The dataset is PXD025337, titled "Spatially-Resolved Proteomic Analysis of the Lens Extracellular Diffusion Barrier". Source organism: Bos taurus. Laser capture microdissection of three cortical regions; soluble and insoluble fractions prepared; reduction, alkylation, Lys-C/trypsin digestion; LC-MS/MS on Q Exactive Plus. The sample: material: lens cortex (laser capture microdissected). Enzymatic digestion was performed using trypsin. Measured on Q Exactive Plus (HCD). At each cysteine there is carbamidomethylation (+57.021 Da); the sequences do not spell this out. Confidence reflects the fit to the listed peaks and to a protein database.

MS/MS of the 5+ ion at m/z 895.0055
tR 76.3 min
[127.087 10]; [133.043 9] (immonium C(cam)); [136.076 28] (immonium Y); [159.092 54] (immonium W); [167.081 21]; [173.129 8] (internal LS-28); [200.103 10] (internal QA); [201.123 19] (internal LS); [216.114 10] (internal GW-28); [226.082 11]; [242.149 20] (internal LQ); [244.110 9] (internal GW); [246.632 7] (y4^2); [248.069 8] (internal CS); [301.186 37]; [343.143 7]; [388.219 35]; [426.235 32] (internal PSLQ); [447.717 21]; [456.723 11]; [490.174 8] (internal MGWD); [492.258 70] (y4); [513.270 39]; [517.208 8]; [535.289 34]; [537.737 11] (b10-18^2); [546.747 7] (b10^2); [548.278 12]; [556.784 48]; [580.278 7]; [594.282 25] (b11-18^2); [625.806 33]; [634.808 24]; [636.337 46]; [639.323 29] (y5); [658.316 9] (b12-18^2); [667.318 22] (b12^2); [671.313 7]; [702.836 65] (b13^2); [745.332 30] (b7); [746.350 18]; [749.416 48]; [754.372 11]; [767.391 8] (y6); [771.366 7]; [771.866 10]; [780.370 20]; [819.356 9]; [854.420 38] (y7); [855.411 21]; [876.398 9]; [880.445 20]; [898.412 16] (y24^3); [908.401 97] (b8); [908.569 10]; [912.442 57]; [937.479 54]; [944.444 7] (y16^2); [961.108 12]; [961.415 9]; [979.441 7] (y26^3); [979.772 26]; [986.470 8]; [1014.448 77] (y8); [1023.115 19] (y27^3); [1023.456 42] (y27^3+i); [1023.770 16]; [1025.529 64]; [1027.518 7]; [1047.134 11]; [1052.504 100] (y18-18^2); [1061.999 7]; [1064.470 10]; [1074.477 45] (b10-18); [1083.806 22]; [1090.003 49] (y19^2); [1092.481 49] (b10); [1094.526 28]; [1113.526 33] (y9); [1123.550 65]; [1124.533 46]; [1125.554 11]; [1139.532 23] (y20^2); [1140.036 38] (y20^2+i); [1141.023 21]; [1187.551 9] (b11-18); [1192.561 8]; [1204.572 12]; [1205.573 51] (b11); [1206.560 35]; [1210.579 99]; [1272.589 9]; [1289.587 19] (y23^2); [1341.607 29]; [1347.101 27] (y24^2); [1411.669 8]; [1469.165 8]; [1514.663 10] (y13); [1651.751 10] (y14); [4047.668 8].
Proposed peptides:
#1 KGELSDDYPSLQAMGWDGNEVGSFHVHSGAWVCSQFPGYR (99%)
Modifications: only the fixed ones | Mass error: +1.2 ppm | Backbone bonds with an ion: 20 of 39 | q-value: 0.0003 | Taxon: Bos taurus | Neutral mass: 4469.991 Da | Order not shown by the fragments: K1-D7, P9-S10, G15-W16, G18-E20, G22-F24, H25-V26, S28-W31, P37-R40
Probable co-eluting peptide: LPSNVDQSALSCSLSADGMLTFSGPK, 3+, precursor 894.76. Ions: 301.186: y3 | 388.219: y4 | 535.289: y5 | 636.337: y6 | 749.416: y7 | 754.372: b7 | 912.442: b9 | 937.479: y9 | 1025.529: b10 | 1123.550: y11 | 1210.579: y12 | 1272.589: b12